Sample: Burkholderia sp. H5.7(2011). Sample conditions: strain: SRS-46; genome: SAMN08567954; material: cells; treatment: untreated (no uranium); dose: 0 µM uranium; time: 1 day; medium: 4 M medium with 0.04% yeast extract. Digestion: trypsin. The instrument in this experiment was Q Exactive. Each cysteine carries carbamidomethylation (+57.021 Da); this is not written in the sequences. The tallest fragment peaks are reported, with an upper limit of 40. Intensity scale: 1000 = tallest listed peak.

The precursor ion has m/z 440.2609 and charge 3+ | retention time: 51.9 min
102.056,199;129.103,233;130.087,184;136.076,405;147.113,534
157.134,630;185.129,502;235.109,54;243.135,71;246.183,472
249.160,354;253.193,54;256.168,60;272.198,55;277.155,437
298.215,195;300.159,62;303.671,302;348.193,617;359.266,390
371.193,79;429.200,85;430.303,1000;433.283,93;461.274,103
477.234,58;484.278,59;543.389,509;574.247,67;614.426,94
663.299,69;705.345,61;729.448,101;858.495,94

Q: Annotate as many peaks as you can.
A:
y4 430.303
internal AI-CO 157.134
b3 348.193
y1 147.113
y5 543.389
internal AI 185.129
y2 246.183
b2 277.155
imm Y 136.076
y3 359.266
a2 249.160
y1-H2O 129.103
imm E 102.056
internal LAL 298.215
y1-NH3 130.087
b4 461.274
y7 729.448
y8 858.495
y6 614.426
a4 433.283
internal AIED 429.200
internal DALA 371.193
internal IE 243.135
b6 705.345
internal ALA 256.168
internal YAIE 477.234
y5++ 272.198
internal YA 235.109

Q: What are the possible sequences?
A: LYAIEDALALVK (almost certain, 99%)

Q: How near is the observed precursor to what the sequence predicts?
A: Against the calculated m/z of 440.2587, the error is +4.9 ppm.

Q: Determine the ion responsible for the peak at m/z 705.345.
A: For m/z 705.345, the assignment is b6: the first 6 residues (LYAIED), charge 1+.